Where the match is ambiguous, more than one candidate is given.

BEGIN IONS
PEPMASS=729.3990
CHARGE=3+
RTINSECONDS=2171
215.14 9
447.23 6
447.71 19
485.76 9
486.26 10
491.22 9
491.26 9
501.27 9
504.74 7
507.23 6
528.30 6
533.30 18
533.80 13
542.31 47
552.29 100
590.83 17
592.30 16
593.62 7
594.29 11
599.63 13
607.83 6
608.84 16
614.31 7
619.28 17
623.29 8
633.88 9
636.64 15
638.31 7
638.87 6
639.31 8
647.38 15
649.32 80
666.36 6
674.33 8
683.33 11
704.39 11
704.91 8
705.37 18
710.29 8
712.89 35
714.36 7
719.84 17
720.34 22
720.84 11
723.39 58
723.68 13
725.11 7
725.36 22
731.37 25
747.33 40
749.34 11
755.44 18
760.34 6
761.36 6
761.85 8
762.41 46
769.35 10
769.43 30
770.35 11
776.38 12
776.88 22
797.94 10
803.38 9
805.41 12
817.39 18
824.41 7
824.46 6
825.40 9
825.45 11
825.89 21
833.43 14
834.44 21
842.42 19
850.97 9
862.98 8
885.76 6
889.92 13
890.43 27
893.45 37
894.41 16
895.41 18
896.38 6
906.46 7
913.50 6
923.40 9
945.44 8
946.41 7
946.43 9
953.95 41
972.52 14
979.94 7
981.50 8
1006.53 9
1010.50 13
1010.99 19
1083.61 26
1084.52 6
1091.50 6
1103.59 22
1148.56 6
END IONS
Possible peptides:
1. ELDKQDIKIPIMIGGATTSR | near certain, 99%
Mods: none | Elemental formula: C94H164N26O31S | Share of listed intensity explained: 46% | Backbone bonds with an ion: 11 of 19 | Order not shown by the fragments: E1-L2, D3-K4, D6-I7, G15-R20
Peak annotations: 215.14 = a2+ | 447.23 = y9++ | 485.76 = b8++ | 486.26 = b4+ | 533.30 = b9-H2O++ | 533.80 = b9-NH3++ | 542.31 = b9++ | 552.29 = y11++ | 590.83 = b10++ | 592.30 = y6+ | 608.84 = y12++ | 614.31 = b5+ | 638.87 = b11-NH3++ | 647.38 = b11++ | 649.32 = y7+ | 704.39 = b12-NH3++ | 712.89 = b12++ | 723.39 = p-H2O+++ | 762.41 = y8+ | 769.43 = b13++ | 797.94 = b14++ | 824.41 = b7-H2O+ | 825.40 = b7-NH3+ | 842.42 = b7+ | 850.97 = y16++ | 893.45 = y9+ | 972.52 = y18++ | 1006.53 = y10+ | 1083.61 = b9+ | 1103.59 = y11+

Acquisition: Sample species: Flavobacterium sp. F52. Experimental condition: material: whole cells; medium: minimal A medium with glucose. Protease: trypsin. Spectrometer: Orbitrap Fusion.